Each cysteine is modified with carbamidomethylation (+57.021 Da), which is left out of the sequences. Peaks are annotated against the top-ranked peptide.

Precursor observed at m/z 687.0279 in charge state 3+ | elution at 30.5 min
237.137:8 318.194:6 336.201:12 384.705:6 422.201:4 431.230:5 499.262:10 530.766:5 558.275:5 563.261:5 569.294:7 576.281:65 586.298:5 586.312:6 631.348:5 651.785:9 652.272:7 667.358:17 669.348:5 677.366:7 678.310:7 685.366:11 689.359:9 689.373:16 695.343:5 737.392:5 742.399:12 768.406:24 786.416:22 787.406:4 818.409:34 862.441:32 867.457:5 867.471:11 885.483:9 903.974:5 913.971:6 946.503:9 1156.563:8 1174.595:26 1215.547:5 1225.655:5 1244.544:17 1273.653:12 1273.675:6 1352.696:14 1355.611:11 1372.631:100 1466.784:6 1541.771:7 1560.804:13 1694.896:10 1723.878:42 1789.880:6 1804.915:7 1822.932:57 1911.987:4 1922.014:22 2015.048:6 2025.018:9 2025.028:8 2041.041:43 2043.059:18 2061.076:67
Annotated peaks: 576.281 = y5, 689.359 = y6 +I, 818.409 = y7 +E, 946.503 = y8 +K, 530.766 = y9++ +N, 1174.595 = y10 +N, 1273.653 = y11 +V, 737.392 = y13++ +VT, 1560.804 = y14 +S, 1723.878 = y15 +Y, 862.441 = y15++, 1822.932 = y16 +V, 1922.014 = y17 +V, 237.137 = b2 +HV, 336.201 = b3 +V, 499.262 = b4 +Y, 586.298 = b5 +S, 685.366 = b6 +V, 786.416 = b7 +T, 885.483 = b8 +V, 742.399 = b13++, 1694.896 = b15 +PN, 558.275 = y5-H2O, 1156.563 = y10-H2O, 1804.915 = y16-H2O, 318.194 = b3-H2O, 667.358 = b6-H2O, 768.406 = b7-H2O, 384.705 = b7-H2O++, 867.471 = b8-H2O, 1352.696 = b12-H2O, 1466.784 = b13-NH3
Interpretation: HVVYSVTVNNKEIPNMSK
Reliability: 0.99
Also possible: -
Molecular formula: C90H147N25O28S
Calculated mass: 2058.0568 Da
Precursor error: +2.5 ppm
Explained intensity: 56%
Cleavages seen: 14 of 17
Source protein: Uncharacterized protein (D1632_15940, A0A3M7LA08)
Residues whose order the peaks leave open: P14-N15, M16-K18

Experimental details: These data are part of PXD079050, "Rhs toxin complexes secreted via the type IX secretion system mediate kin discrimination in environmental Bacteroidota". Organism: Chryseobacterium nematophagum. The protein sample was treated with trypsin for digestion. MS instrument: timsTOF HT.